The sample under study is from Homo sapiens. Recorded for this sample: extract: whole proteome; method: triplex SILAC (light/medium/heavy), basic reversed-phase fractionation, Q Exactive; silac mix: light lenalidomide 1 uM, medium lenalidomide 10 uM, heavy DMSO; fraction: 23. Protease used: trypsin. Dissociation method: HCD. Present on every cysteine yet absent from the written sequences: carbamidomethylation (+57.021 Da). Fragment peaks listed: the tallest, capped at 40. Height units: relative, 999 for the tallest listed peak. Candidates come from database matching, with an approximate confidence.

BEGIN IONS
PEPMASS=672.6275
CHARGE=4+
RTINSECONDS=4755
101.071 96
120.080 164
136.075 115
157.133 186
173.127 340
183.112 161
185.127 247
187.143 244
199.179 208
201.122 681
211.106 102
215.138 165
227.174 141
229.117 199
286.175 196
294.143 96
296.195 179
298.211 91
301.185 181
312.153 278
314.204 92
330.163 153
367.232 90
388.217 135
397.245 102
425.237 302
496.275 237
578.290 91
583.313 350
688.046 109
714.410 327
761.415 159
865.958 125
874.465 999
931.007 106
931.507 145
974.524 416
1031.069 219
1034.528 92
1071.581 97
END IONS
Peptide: EVTLALLSLPETHLVTQQPTKSPGK
P(correct): 0.90
Formula: C120H203N31O38; Calculated monoisotopic mass: 2686.4905 Da; Error: -3.6 ppm; Intensity explained: 85%; Protein: Nucleolar pre-ribosomal-associated protein 1 (URB1, O60287); Position in protein: 1122-1146; Taxon: Homo sapiens; Order taken from the database: E1-V2, L4-L6, P10-E11, T12-V15, T16-Q18, P19-K21, P23-K25
Interpreted peaks: 874.465 y16 2+ | 201.122 a2 | 974.524 y18 2+ | 583.313 y16 3+ | 714.410 y7 | 425.237 b4-H2O | 312.153 b3-H2O | 185.127 int. LA | 187.143 int. TL-CO | 496.275 b5-H2O | 1031.069 y19 2+ | 199.179 int. LL-CO | 229.117 b2 | 286.175 int. TLA | 157.133 int. LA-CO | 301.185 y3 | 296.195 int. VTL-H2O | 215.138 int. TL | 761.415 y14 2+ | 330.163 b3 | 931.507 y17 2+ iso1 | 227.174 int. LL | 388.217 y4 | 865.958 y16-NH3 2+ | 931.007 y17 2+ | 211.106 b2-H2O | 1071.581 y10 | 101.071 imm Q | 314.204 int. VTL | 578.290 int. PETHL | 298.211 int. LAL